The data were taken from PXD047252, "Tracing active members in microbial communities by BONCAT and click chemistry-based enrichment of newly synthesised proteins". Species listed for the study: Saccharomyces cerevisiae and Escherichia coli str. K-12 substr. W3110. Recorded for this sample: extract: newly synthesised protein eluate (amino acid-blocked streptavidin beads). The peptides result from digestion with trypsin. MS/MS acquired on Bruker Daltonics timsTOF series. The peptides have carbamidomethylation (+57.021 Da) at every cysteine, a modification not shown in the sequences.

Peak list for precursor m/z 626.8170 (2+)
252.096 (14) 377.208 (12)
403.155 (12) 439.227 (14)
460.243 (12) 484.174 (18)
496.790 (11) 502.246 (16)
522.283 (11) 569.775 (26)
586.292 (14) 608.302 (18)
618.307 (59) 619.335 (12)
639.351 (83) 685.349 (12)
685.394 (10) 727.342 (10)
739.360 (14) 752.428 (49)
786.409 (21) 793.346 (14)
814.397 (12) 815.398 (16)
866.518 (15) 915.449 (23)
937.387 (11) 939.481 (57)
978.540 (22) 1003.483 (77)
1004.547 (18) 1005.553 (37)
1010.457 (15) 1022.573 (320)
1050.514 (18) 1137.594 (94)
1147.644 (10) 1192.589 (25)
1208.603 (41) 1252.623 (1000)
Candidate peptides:
- DDNRISITYR (0.99)
Modified residues: none | Molecular formula: C52H85N17O19 | Share of listed intensity explained: 77% | Protein: Aldose 1-epimerase (galM, P0A9C3) | Location: 152-161 | Observed mass: 1251.619 Da | Specificity: one end was not made by the enzyme | Order taken from the database: N3-R4, S6-I7, Y9-R10
Peak identities: y3 439.227 | b4-NH3 484.174 | precursor-NH3 2+ 618.307 | y5 639.351 | y6 752.428 | a7 786.409 | b7 814.397 | b8 915.449 | y8-H2O 1004.547 | y8-NH3 1005.553 | y8 1022.573 | y9 1137.594 | precursor 1252.623